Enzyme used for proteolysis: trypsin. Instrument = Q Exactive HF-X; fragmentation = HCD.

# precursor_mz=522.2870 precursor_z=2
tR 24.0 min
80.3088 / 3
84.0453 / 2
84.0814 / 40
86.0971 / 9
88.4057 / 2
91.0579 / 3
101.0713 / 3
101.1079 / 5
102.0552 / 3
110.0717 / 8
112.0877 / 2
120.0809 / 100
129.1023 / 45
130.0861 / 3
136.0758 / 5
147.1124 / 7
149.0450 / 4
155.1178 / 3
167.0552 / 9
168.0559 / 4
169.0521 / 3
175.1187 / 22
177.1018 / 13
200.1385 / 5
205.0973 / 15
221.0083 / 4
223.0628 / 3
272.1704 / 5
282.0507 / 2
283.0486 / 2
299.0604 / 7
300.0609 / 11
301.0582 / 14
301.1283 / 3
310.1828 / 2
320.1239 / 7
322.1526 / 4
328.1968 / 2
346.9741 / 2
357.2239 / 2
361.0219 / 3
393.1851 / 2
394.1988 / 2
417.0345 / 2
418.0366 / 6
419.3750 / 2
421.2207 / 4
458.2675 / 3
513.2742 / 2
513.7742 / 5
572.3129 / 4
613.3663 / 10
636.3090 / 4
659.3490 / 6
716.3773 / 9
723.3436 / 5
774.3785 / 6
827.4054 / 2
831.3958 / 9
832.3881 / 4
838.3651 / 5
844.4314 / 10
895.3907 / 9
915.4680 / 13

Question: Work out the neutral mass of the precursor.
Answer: It is 1042.559 Da, since (m/z − 1.00728) × 2 gives that value.

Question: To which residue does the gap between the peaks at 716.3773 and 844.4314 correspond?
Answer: Observed difference: 128.0541. Matching residue: glutamine (Q). Residue mass: 128.0586.

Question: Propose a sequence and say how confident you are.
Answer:
- KAQCPIVER (0.99)

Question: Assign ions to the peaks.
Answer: E-H2O immonium 84.0453, K-NH3 immonium 84.0814, L/I immonium 86.0971, Q immonium 101.0713, a1 101.1079, E immonium 102.0552, R-NH3 immonium 112.0877, y1 175.1187, b2 200.1385, b3-H2O 310.1828, b3 328.1968, prec-NH3^2+ 513.7742, y5 613.3663, y6 716.3773, y7-NH3 827.4054, y7 844.4314, y8 915.4680
Looks chimeric with: FGDSNTVM(+15.99)R, charge 2, m/z 521.73; its peaks: b2 205.0973, b3 320.1239, y2 322.1526, y3 421.2207, y5 636.3090, y6 723.3436, y7 838.3651, y8 895.3907